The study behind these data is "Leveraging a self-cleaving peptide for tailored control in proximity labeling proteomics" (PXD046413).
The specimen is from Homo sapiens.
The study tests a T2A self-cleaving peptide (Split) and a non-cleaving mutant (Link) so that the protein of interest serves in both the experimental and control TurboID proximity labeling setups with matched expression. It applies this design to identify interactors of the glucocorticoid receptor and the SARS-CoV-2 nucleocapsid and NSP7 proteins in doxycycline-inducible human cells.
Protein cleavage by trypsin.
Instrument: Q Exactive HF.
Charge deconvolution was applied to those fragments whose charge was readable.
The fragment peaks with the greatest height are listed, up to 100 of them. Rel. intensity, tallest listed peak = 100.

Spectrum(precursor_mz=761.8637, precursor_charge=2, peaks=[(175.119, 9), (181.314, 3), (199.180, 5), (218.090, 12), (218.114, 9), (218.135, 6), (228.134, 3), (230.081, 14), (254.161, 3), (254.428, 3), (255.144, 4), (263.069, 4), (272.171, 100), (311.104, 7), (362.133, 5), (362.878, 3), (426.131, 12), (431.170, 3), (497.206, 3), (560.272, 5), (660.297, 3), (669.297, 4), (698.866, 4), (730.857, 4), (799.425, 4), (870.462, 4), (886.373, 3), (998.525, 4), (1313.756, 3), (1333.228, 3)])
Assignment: YM[+15.9949]DVQATTPLDPR - near certain, 99%
PTMs: oxidation on M2
Monoisotopic mass: 1521.7133 Da
Explained intensity: 65%
Bonds covered: 7 of 12
Source protein: Cysteine desulfurase (NFS1, Q9Y697)
Position in protein: 60-72
Protein's organism: Homo sapiens
Interpreted peaks: 175.119: y1; 272.171: y2; 799.425: y7; 870.462: y8; 998.525: y9; 311.104: b2; 426.131: b3; 254.161: y2-H2O; 255.144: y2-NH3; 362.133: b3-CH4SO; 660.297: b6-CH4SO; 228.134: internal VQ; 263.069: internal M[+15.9949]D